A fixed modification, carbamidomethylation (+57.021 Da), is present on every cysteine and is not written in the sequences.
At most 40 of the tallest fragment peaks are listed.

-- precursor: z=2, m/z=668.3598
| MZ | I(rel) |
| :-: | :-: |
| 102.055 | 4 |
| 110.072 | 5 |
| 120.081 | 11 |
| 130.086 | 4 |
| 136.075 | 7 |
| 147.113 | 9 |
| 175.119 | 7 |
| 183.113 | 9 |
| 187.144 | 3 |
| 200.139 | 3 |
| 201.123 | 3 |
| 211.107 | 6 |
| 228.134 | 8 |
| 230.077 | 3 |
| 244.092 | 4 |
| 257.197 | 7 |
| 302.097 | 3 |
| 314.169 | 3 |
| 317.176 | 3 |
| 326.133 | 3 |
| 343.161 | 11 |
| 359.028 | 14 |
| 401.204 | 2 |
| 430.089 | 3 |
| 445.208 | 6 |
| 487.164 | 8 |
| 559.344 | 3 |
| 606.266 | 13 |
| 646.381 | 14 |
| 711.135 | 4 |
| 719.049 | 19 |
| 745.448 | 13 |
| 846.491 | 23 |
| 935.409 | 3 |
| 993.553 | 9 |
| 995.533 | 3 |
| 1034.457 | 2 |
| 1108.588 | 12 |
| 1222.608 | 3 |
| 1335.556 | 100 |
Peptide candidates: {"LNDFTVSAELVK": "very high, 99%"}
Elemental formula: C60H98N14O20
Monoisotopic mass: 1334.7082 Da
Precursor error: -2.3 ppm
Cleavages seen: 7 of 11
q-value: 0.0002
Protein: AT08232p (CG12982, Q7KTX4)
Position in protein: 39-50
Stretches of unproven order: L1-N2, A8-V11
Marked peaks:
102.055,imm E
120.081,imm F
130.086,y1-NH3
147.113,y1
200.139,a2
211.107,b2-NH3
228.134,b2
314.169,int. AEL
326.133,b3-NH3
343.161,b3
401.204,int. SAEL
559.344,y5
646.381,y6
745.448,y7
846.491,y8
993.553,y9
1108.588,y10

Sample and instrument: Taxon: Drosophila melanogaster. Sample details: strain: w1118; material: sperm from seminal vesicles; time: 7 days old; medium: cornmeal medium. The enzyme used for digestion was trypsin. MS/MS acquired on Q Exactive.